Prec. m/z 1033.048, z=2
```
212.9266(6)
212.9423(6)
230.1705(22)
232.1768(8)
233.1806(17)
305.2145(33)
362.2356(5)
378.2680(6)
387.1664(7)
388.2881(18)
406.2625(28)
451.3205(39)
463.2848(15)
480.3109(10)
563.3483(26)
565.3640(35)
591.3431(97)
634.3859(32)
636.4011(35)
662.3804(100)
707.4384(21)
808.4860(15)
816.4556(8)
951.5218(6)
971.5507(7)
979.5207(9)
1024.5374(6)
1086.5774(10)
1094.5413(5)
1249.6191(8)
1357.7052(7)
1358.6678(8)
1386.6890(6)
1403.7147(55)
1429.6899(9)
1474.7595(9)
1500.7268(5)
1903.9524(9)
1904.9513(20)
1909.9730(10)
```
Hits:
  (tmtpro)-TGQAPGFSYTDANK(tmtpro) (99%)
Modified residues: a TMTpro tag on the N-terminus and a TMTpro tag on K14
Formula: C79[13C]14H143N19[15N]4O29
Bonds covered: 8 of 13
Protein: Cytochrome c (CYCS, P62894)
Organism: Bos taurus
Measured neutral mass: 2064.081 Da
Order not shown by the fragments: P5-G6, F7-D11
Peaks accounted for:
305.2145: cleaved tag
378.2680: a1
406.2625: b1
451.3205: y1
463.2848: b2
563.3483: a3
565.3640: y2
591.3431: b3
634.3859: a4
636.4011: y3
662.3804: b4
816.4556: b6
1024.5374: prec-NH3++
1386.6890: y10-NH3
1403.7147: y10
1429.6899: b11
1474.7595: y11
1500.7268: b12

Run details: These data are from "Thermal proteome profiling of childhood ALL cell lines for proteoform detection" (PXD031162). Organism of origin: Homo sapiens. Conditions of this sample: material: cells; health: childhood B cell precursor acute lymphoblastic leukemia; extract: soluble protein after heat treatment; fraction: 56. Digestion enzyme: trypsin. Fragment spectra were generated by HCD and measured on Q Exactive HF.